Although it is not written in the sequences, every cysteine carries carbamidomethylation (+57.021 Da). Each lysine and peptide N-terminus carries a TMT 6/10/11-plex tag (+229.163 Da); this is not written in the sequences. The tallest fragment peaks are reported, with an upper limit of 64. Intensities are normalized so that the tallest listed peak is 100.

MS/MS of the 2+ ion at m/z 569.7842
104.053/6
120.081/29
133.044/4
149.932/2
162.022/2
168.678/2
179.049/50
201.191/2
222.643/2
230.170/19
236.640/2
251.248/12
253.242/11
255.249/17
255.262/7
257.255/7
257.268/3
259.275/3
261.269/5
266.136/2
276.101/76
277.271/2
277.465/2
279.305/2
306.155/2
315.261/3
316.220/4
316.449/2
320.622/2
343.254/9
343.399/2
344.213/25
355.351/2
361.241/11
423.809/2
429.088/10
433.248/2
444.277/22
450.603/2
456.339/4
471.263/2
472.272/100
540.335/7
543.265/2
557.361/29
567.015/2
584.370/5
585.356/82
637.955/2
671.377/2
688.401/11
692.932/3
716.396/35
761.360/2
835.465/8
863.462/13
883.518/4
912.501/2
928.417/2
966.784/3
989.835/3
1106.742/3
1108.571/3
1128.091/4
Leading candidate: NQLMFPC
Probability correct: 98%
Precursor mass error: +2.2 ppm
Matched intensity: 74%
Measured neutral mass: 1137.554 Da
Stretches of unproven order: none
What each peak is: 179.049 [y(1)]; 276.101 [y(2)]; 344.213 [b(1)]; 472.272 [b(2)]; 585.356 [b(3)]; 716.396 [b(4)]; 863.462 [b(5)]; 316.220 [a(1)]; 444.277 [a(2)]; 557.361 [a(3)]; 688.401 [a(4)]; 835.465 [a(5)]; 104.053 [Imm-M]; 120.081 [Imm-F]; 133.044 [Imm-C(cam)]; 230.170 [intact tag]

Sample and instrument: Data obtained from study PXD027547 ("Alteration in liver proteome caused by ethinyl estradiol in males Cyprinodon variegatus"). Derived from Cyprinodon variegatus. Sample details: run type: fraction series; material: liver; sex: male; TMT mix: 5 ethinyl estradiol 100 ng/L pools and 5 solvent control (DMSO) pools; time: 7 days exposure. The peptides result from digestion with trypsin. Spectrometer: LTQ Orbitrap Elite.